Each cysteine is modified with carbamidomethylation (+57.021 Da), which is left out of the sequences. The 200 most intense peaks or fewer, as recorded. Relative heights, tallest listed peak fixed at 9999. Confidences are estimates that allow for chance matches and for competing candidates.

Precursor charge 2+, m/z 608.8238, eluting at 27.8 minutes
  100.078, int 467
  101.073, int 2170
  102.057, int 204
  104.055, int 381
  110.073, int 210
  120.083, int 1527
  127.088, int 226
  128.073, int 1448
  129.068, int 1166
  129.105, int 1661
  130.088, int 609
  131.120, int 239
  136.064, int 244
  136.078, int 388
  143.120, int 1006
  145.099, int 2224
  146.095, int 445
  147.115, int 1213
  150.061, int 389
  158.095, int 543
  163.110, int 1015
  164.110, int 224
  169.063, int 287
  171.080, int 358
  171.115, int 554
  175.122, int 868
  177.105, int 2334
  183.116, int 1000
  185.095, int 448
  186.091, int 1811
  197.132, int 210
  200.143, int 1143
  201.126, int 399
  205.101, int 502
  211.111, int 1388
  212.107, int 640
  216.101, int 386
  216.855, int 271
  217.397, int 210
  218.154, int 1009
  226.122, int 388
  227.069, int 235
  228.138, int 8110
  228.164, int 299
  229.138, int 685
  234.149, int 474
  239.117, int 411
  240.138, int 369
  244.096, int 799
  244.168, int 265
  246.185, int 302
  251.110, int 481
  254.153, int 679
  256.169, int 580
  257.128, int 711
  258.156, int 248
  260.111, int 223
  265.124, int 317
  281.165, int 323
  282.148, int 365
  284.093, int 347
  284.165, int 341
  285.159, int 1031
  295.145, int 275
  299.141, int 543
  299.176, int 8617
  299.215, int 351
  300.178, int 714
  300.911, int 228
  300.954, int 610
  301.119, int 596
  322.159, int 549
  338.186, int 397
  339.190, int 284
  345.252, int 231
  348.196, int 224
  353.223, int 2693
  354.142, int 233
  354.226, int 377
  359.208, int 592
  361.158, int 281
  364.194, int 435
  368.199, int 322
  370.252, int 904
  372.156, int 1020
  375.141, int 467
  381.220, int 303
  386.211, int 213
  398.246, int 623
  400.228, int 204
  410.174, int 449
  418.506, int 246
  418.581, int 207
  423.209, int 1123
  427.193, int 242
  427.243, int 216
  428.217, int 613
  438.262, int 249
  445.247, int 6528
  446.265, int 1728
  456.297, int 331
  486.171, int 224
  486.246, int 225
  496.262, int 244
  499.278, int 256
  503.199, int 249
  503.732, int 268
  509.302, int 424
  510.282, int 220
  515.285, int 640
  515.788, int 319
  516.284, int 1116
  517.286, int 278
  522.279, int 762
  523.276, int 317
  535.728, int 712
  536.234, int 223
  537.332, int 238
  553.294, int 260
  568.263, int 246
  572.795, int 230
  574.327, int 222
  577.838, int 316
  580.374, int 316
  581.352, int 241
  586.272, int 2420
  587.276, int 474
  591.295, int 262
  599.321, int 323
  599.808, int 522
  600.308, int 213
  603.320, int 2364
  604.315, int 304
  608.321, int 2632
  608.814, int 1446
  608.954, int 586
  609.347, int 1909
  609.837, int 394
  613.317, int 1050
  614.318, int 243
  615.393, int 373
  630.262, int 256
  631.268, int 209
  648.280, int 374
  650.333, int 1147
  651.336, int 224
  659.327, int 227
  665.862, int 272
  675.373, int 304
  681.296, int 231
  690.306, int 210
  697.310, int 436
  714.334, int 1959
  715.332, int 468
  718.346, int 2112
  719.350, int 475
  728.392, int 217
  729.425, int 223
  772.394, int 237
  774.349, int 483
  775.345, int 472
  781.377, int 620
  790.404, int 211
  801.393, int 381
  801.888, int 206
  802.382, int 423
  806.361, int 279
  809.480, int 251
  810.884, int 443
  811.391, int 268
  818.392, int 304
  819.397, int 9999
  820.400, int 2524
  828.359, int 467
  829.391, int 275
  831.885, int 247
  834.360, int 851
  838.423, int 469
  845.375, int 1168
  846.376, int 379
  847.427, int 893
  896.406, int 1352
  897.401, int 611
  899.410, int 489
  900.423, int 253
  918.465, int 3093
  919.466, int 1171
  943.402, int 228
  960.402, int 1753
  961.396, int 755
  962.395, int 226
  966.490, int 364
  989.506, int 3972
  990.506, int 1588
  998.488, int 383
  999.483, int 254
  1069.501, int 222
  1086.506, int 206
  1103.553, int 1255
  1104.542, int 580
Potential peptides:
  INAVTN(+0.98)SAPNSK	99%
Mods: deamidation on N6 | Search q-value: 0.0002 | Precursor neutral mass: 1215.633 Da | Order not fixed by the main ion series: none
Peaks accounted for:
m/z 129.105: y1-H2O
m/z 130.088: y1-NH3
m/z 143.120: internal AV-CO
m/z 147.115: y1
m/z 158.095: internal NA-CO
m/z 171.115: internal AV
m/z 183.116: internal VT-H2O
m/z 186.091: internal NA
m/z 200.143: a2
m/z 201.126: internal VT
m/z 211.111: b2-NH3
m/z 212.107: internal PN
m/z 228.138: b2
m/z 229.138: b2 M+1
m/z 234.149: y2
m/z 281.165: b3-H2O
m/z 282.148: b3-NH3
m/z 285.159: internal NAV
m/z 299.141: internal PNS
m/z 299.176: b3
m/z 300.178: b3 M+1
m/z 348.196: y3
m/z 370.252: a4
m/z 381.220: b4-NH3
m/z 386.211: internal NAVT
m/z 398.246: b4
m/z 428.217: y4-NH3
m/z 445.247: y4
m/z 486.246: y10-H2O^2
m/z 516.284: y5
m/z 517.286: y5 M+1
m/z 603.320: y6
m/z 718.346: y7
m/z 719.350: y7 M+1
m/z 772.394: b8
m/z 801.393: y8-H2O
m/z 819.397: y8
m/z 820.400: y8 M+1
m/z 918.465: y9
m/z 919.466: y9 M+1
m/z 989.506: y10
m/z 990.506: y10 M+1
m/z 1103.553: y11

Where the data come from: Recorded for this sample: material: bacterial cells; medium: meat simulation medium; time: exponential growth phase. Peptides were produced with trypsin as the protease. Data were collected with HCD fragmentation on Q Exactive HF-X.